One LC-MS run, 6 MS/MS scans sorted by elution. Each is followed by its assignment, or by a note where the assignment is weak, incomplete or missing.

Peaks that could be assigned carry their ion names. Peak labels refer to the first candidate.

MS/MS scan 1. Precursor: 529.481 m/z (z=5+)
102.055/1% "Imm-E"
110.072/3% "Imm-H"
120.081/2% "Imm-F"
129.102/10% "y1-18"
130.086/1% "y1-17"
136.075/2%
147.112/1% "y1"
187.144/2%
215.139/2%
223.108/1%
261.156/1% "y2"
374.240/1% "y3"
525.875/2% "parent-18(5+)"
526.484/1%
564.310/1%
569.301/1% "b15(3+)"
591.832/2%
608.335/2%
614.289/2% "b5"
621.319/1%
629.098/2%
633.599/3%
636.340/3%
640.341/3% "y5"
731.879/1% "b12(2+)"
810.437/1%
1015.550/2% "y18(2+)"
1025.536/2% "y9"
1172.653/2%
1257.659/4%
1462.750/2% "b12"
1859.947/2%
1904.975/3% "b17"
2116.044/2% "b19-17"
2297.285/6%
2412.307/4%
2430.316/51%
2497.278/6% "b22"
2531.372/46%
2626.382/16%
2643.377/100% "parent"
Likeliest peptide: LRDNDKTRFMGKGVSQAVEHINK
Estimated probability: 90%
Intensity explained: 48%; Bonds covered: 9 of 22; Measured neutral mass: 2642.369 Da

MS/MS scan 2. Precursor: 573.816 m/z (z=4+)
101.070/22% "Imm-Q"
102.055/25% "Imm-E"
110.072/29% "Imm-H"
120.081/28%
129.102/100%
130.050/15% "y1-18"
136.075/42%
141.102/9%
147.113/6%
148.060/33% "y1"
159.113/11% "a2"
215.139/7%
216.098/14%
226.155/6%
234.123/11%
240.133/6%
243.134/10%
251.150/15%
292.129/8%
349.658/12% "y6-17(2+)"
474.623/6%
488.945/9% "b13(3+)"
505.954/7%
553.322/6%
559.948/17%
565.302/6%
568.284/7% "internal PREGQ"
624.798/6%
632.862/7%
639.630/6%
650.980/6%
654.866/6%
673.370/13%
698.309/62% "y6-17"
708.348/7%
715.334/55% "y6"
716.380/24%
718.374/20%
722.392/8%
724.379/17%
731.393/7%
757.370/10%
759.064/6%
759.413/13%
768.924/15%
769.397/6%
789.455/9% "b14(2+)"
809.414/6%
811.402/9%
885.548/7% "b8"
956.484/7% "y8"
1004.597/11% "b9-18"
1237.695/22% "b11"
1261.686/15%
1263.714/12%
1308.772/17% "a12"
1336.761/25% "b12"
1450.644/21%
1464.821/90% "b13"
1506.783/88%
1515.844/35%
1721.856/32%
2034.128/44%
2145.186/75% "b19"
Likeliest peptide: SVRITLSKHQSVQLPREGQE
Estimated probability: 90%
Intensity explained: 42%; Bonds covered: 6 of 19; Measured neutral mass: 2291.235 Da

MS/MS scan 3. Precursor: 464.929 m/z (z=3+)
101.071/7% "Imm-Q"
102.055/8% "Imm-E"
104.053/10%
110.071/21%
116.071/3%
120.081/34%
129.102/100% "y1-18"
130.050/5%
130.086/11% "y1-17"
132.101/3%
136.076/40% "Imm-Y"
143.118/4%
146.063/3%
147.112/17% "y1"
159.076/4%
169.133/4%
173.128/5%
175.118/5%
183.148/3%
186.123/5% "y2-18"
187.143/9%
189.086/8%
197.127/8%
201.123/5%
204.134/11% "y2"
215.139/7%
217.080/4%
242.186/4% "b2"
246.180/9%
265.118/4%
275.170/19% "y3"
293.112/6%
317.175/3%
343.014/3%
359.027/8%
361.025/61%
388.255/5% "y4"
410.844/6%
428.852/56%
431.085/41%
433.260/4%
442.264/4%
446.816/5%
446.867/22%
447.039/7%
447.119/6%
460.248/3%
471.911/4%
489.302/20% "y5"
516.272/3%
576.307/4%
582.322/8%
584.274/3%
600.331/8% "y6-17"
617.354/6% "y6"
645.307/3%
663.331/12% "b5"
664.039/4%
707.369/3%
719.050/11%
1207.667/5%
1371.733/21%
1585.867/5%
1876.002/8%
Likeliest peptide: IKYEELQTLAGK
Estimated probability: 99%
Intensity explained: 36%; Bonds covered: 8 of 11; Measured neutral mass: 1391.765 Da

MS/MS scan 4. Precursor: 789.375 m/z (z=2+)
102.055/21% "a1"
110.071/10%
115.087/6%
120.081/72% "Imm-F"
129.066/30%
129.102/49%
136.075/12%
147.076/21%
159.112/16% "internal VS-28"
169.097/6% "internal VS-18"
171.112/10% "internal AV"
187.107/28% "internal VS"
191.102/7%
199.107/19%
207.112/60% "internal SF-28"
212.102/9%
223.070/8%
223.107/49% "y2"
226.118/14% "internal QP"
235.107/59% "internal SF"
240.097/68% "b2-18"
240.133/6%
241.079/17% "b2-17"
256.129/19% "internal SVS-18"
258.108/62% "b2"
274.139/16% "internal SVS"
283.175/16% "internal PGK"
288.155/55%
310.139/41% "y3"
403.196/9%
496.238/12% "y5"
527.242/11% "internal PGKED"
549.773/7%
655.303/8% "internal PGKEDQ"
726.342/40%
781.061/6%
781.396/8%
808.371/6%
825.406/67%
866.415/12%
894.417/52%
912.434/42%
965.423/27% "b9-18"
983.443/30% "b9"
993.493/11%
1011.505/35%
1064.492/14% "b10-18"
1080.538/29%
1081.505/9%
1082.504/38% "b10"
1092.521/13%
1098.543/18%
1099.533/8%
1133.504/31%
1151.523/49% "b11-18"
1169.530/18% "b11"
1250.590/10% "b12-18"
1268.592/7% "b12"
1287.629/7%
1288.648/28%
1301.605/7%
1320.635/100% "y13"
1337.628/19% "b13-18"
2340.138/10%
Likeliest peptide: EQPGKEDQAVSVSFG
Estimated probability: 90%
Intensity explained: 57%; Bonds covered: 6 of 14; Measured neutral mass: 1576.735 Da

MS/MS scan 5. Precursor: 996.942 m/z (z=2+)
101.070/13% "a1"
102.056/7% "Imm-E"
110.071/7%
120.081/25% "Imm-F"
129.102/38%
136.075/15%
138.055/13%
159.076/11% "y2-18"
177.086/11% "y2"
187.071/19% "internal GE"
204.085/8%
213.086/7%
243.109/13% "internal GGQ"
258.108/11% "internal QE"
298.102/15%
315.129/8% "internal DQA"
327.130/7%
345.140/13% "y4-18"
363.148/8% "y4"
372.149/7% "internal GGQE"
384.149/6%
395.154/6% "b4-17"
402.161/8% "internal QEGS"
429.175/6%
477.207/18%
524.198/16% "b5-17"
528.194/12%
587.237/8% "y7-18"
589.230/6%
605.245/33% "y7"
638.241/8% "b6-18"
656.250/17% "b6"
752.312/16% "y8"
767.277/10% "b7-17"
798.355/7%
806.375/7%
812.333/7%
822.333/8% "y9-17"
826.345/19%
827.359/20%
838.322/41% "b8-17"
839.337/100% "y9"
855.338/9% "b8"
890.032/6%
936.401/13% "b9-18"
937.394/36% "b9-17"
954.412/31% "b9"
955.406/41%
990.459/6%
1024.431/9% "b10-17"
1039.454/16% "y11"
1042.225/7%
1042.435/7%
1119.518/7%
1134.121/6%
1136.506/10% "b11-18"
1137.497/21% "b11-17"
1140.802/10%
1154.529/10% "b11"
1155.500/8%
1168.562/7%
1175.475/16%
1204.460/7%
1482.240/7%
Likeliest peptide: QPGEEDQAVSISFGGQEGSA
Estimated probability: 90%
Intensity explained: 62%; Bonds covered: 8 of 19; Measured neutral mass: 1991.869 Da

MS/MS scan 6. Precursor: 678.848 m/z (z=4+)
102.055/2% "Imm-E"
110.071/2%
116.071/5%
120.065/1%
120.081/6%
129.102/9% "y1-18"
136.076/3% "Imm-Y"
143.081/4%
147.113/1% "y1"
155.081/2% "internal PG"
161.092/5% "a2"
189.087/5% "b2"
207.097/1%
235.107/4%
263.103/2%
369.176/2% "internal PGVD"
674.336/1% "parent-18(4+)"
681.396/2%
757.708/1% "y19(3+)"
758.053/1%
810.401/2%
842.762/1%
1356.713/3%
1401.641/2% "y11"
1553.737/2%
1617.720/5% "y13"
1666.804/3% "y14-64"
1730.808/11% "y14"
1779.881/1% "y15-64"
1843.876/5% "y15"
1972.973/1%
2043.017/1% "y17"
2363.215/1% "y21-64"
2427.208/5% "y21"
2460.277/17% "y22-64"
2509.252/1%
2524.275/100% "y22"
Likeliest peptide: STPGVDLAKILSEMRSQYEIM[+15.9949]AEK
Estimated probability: 60%
Also possible: STPGVDLAKILSEM[+15.9949]RSQYEIMAEK (30%)
The peaks do not settle the modification site.
Measured neutral mass: 2711.363 Da

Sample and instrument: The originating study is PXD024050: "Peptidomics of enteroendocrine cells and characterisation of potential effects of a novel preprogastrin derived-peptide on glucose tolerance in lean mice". Taxonomy: Mus musculus. The peptides were not produced by a protease digestion step. Spectra were acquired on Q Exactive.